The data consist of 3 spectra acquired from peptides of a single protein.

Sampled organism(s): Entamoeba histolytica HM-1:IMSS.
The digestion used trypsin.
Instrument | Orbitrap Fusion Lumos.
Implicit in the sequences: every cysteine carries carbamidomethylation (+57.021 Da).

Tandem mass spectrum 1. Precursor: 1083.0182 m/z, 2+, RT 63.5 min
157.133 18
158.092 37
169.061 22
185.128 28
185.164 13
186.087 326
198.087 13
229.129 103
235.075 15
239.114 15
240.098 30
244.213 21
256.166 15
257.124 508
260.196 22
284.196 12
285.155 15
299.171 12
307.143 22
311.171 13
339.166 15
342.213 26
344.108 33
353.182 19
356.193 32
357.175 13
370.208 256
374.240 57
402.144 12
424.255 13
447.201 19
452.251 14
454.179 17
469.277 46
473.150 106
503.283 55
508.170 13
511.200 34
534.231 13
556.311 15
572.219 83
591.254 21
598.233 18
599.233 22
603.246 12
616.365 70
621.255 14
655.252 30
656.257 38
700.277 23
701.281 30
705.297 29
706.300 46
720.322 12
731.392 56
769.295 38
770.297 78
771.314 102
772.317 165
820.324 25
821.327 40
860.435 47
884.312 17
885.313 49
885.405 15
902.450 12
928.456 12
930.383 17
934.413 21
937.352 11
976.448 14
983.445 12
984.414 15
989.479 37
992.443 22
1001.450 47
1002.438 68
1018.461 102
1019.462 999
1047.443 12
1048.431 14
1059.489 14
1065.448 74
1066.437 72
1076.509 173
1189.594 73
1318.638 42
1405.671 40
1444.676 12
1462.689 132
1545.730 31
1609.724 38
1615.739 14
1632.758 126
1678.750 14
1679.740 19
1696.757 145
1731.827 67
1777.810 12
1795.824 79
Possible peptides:
  NAAIVSM[Oxidation]GSEISEEDLENIK, firm
Interpreted peaks: 260.20 -> y2, 374.24 -> y3, 503.28 -> y4, 616.37 -> y5, 731.39 -> y6, 860.44 -> y7, 989.48 -> y8, 1076.51 -> y9, 1189.59 -> y10, 1318.64 -> y11, 1405.67 -> y12, 1462.69 -> y13, 1609.72 -> y14, 1696.76 -> y15, 1795.82 -> y16, 186.09 -> b2, 257.12 -> b3, 370.21 -> b4, 469.28 -> b5, 556.31 -> b6, 976.45 -> b10, 1059.49 -> y9-NH3, 1444.68 -> y13-H2O, 1545.73 -> y14-CH4SO, 1632.76 -> y15-CH4SO, 1678.75 -> y15-H2O, 1679.74 -> y15-NH3, 1731.83 -> y16-CH4SO, 1777.81 -> y16-H2O, 169.06 -> b2-NH3, 239.11 -> b3-H2O, 240.10 -> b3-NH3, 353.18 -> b4-NH3, 452.25 -> b5-NH3, 158.09 -> a2, 229.13 -> a3, 342.21 -> a4, 157.13 -> internal AI-CO, 185.13 -> internal AI, 235.08 -> internal SM[Oxidation], 256.17 -> internal AAI, 284.20 -> internal AIV, 339.17 -> internal LEN-H2O, 357.18 -> internal LEN

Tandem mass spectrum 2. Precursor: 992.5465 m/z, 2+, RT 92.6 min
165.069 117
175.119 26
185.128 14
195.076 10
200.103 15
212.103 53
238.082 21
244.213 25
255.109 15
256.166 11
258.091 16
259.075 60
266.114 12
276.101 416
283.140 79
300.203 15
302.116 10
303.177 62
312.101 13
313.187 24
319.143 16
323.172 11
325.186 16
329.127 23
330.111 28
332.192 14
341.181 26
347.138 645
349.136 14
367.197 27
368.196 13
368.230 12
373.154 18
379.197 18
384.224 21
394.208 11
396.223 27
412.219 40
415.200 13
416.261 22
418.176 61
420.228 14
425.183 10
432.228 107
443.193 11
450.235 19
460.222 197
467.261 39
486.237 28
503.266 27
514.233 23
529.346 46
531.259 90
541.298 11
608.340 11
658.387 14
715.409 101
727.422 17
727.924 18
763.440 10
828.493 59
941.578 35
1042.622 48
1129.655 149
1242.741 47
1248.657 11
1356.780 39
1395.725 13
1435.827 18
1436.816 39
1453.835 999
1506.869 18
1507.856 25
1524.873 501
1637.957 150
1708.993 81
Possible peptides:
  M[Oxidation]QAIAPNLSTLLGELIGAR, firm
Interpreted peaks: 175.12 -> y1, 303.18 -> y3, 416.26 -> y4, 529.35 -> y5, 658.39 -> y6, 715.41 -> y7, 828.49 -> y8, 941.58 -> y9, 1042.62 -> y10, 1129.66 -> y11, 1242.74 -> y12, 1356.78 -> y13, 1453.84 -> y14, 727.42 -> y14(2+), 1524.87 -> y15, 1637.96 -> y16, 1708.99 -> y17, 276.10 -> b2, 347.14 -> b3, 460.22 -> b4, 531.26 -> b5, 1435.83 -> y14-H2O, 1436.82 -> y14-NH3, 1506.87 -> y15-H2O, 1507.86 -> y15-NH3, 212.10 -> b2-CH4SO, 258.09 -> b2-H2O, 259.08 -> b2-NH3, 283.14 -> b3-CH4SO, 329.13 -> b3-H2O, 330.11 -> b3-NH3, 396.22 -> b4-CH4SO, 443.19 -> b4-NH3, 467.26 -> b5-CH4SO, 514.23 -> b5-NH3, 319.14 -> a3, 432.23 -> a4, 503.27 -> a5, 185.13 -> internal AI, 200.10 -> internal QA, 256.17 -> internal AIA, 313.19 -> internal QAI, 325.19 -> internal PNL, 384.22 -> internal QAIA, 412.22 -> internal PNLS, 727.92 -> y14(2+) M+1

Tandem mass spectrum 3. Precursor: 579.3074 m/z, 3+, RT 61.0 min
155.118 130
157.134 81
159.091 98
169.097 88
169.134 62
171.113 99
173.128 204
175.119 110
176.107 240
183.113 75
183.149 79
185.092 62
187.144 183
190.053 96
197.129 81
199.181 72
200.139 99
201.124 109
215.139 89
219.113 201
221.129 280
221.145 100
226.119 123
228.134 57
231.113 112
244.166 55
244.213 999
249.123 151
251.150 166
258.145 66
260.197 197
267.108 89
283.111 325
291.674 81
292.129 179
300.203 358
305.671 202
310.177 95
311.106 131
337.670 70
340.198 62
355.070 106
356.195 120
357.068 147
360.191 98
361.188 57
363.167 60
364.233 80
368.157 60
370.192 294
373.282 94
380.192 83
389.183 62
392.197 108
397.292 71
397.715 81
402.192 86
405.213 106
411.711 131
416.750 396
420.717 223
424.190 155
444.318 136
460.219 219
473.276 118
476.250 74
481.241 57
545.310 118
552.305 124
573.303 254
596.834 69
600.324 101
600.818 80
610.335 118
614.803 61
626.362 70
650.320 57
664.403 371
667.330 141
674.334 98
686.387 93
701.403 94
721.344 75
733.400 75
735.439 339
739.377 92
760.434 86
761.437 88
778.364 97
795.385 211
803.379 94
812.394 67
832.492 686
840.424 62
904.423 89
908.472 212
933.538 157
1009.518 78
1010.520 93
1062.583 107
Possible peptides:
  M[Oxidation]YILHETPAGYALIK, firm
Interpreted peaks: 260.20 -> y2, 373.28 -> y3, 187.14 -> y3(2+), 444.32 -> y4, 664.40 -> y6, 735.44 -> y7, 832.49 -> y8, 416.75 -> y8(2+), 933.54 -> y9, 1062.58 -> y10, 600.32 -> y11(2+), 311.11 -> b2, 424.19 -> b3, 674.33 -> b5, 337.67 -> b5(2+), 803.38 -> b6, 402.19 -> b6(2+), 904.42 -> b7, 360.19 -> b3-CH4SO, 473.28 -> b4-CH4SO, 610.34 -> b5-CH4SO, 739.38 -> b6-CH4SO, 840.42 -> b7-CH4SO, 283.11 -> a2, 573.30 -> parent-H2O(3+), 226.12 -> internal PAG, 292.13 -> internal AGY, 363.17 -> internal AGYA, 364.23 -> internal ILH, 368.16 -> internal HET, 380.19 -> internal LHE, 389.18 -> internal PAGY, 405.21 -> internal GYAL, 460.22 -> internal PAGYA, 481.24 -> internal LHET

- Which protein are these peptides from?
  SnoRNA binding protein, putative (EHI_183900, C4MAW3).

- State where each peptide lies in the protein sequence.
  MYILHETPAGYALIK (1-15), NAAIVSMGSEISEEDLENIK (238-257), MQAIAPNLSTLLGELIGAR (281-299).

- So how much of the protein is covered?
  Coverage = 54/503 residues = 11%.